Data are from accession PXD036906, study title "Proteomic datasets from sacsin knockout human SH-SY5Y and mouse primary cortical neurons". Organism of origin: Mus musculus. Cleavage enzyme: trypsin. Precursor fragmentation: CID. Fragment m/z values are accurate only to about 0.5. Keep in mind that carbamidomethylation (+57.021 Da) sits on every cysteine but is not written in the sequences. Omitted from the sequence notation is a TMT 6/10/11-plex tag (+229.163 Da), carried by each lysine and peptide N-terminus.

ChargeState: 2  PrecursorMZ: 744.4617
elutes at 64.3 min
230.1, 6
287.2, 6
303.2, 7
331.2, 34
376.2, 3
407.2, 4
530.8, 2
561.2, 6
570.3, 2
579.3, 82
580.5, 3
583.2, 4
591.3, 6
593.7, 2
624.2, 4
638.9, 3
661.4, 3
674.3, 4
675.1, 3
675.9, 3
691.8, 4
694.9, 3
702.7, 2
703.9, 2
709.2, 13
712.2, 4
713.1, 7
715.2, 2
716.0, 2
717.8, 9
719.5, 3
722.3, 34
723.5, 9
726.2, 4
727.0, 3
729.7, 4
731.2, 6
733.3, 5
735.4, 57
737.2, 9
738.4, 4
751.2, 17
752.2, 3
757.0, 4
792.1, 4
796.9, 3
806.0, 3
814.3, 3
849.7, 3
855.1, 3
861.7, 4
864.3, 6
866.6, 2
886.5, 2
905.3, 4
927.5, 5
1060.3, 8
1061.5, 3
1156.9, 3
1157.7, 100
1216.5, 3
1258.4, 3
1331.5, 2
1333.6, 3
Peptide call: TPPVLPAPLTPR [secure, 98%]
Modifications: only the fixed ones | Chemical formula: C67[13C]4H119N16[15N]O17 | Monoisotopic mass: 1486.9074 Da | Precursor error: +0.9 ppm | Explained intensity: 64% | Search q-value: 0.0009 | Protein: Centrosomal protein of 170 kDa protein B (Cep170b, Q80U49) | Residues: 520-531 | Taxon: Mus musculus | Measured neutral mass: 1486.909 Da
Explained peaks: 303.2: a1 | 331.2: b1 | 579.3: y11^2+ | 583.2: y5 | 624.2: b4 | 709.2: a5 | 733.3: y7-H2O | 735.4: precursor-H2O^2+ | 737.2: b5 | 738.4: b5 isotope | 751.2: y7 | 752.2: y7 isotope | 864.3: y8 | 905.3: b7 | 1060.3: y10 | 1157.7: y11 | 1216.5: b10